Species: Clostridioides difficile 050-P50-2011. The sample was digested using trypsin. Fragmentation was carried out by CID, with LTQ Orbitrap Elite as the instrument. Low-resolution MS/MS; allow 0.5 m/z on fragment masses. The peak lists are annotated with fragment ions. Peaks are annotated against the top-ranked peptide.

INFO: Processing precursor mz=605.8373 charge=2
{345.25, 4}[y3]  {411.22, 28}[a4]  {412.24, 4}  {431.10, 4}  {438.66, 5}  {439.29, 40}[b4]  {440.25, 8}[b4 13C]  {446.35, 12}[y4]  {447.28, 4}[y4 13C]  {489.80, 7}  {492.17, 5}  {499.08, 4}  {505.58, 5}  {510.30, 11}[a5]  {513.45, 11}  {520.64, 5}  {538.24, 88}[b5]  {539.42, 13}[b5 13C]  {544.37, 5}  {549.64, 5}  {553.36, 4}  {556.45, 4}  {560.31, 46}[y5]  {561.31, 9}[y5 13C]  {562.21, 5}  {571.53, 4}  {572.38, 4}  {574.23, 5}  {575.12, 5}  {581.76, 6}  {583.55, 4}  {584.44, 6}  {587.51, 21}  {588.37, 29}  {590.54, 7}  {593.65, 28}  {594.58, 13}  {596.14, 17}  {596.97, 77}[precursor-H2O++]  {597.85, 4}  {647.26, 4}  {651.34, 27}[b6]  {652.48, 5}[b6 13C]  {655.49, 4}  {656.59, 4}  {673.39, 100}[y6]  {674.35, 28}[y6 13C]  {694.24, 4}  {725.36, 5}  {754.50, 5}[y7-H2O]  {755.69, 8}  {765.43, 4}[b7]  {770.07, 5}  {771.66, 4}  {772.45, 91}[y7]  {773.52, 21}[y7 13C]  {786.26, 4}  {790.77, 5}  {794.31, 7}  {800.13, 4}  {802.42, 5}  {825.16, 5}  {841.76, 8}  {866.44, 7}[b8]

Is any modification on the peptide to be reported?
Yes, list cyclisation to pyroglutamate on the N-terminus.

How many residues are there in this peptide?
Its length is 11 residues.

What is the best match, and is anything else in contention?
[Gln->pyro-Glu]-QVDIVINTPTK
How sure: 95%
Next best: none found

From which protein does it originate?
Carbamoyl phosphate synthase large chain (carB1, A0AB74QDT2), residues 1006 to 1016; number of other genes with the same peptide: 4.